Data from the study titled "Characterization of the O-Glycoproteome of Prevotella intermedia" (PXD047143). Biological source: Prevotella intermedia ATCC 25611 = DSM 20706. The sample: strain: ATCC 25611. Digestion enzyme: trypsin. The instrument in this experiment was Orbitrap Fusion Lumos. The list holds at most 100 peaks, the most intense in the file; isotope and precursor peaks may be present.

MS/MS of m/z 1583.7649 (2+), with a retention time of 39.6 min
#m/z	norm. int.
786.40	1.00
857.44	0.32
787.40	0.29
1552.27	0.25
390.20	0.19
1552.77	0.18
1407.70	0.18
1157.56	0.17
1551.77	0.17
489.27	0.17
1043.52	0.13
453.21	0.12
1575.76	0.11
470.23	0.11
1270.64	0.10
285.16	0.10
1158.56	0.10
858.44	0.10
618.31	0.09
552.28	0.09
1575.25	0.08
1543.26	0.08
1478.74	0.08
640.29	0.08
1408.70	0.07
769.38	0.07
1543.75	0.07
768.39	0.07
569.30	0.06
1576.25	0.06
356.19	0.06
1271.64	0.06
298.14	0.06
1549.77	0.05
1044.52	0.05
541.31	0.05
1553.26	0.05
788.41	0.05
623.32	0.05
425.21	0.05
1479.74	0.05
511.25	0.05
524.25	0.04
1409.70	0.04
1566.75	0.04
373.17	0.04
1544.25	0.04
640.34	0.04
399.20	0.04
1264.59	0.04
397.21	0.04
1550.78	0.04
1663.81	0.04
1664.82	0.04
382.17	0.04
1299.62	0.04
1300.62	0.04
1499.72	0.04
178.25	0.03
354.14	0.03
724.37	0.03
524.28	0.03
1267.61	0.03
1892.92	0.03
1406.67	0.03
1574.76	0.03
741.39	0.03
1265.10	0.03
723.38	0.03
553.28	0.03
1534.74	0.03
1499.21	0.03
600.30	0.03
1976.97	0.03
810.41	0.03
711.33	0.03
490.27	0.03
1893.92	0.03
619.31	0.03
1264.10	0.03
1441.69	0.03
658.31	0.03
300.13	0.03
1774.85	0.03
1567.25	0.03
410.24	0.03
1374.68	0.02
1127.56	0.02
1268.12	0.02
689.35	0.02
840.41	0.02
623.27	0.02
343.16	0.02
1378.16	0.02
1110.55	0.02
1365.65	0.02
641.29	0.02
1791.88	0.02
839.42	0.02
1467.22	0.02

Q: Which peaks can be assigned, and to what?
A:
390.20 y3 +NEK
489.27 y4 +V
618.31 y5 +E
689.35 y6 +A
786.40 y7 +P
857.44 y8 +A
1043.52 y9 +W
1157.56 y10 +N
1270.64 y11 +L
1407.70 y12 +H
1478.74 y13 +A
1549.77 y14 +A
1663.81 y15 +N
1791.88 y16 +Q
1892.92 y17 +T
1264.10 y23++
1299.62 y24++ +A
1441.69 y28++
285.16 b3 +AVN
356.19 b4 +A
470.23 b6 +GG
569.30 b7 +V
640.34 b8 +A
741.39 b9 +T
1127.56 b13
373.17 y3-NH3
600.30 y5-H2O
768.39 y7-H2O
769.38 y7-NH3
839.42 y8-H2O
840.41 y8-NH3
1774.85 y16-NH3
1267.61 y24-CH4SO++
1409.70 y28-CH4SO++
453.21 b6-NH3
552.28 b7-NH3
623.32 b8-NH3
723.38 b9-H2O
724.37 b9-NH3
810.41 b10-H2O
1110.55 b13-NH3
541.31 a7
1551.77 precursor-CH4SO++
1574.76 precursor-H2O++
1575.25 precursor-NH3++
298.14 internal PAE
300.13 internal NAGG
343.16 internal EVN
397.21 internal PAEV
511.25 internal PAEVN
640.29 internal PAEVNE
490.27 y4 M+1
553.28 b7-NH3 M+1
619.31 y5 M+1
641.29 internal PAEVNE M+1
787.40 y7 M+1
788.41 y7 M+2
858.44 y8 M+1
1044.52 y9 M+1
1158.56 y10 M+1
1264.59 y23++ M+1
1265.10 y23++ M+2
1268.12 y24-CH4SO++ M+1
1271.64 y11 M+1
1408.70 y12 M+1
1479.74 y13 M+1
1550.78 y14 M+1
1552.27 precursor-CH4SO++ M+1
1552.77 precursor-CH4SO++ M+2
1553.26 precursor-CH4SO++ M+3
1575.76 precursor-NH3++ M+1
1576.25 precursor-NH3++ M+2
1664.82 y15 M+1
1893.92 y17 M+1

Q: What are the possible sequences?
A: AVNAGGVATSGLEM(+15.99)TQNAAHLNWAPAEVNEK
Confidence in the match: almost certain
Alternative assignments: none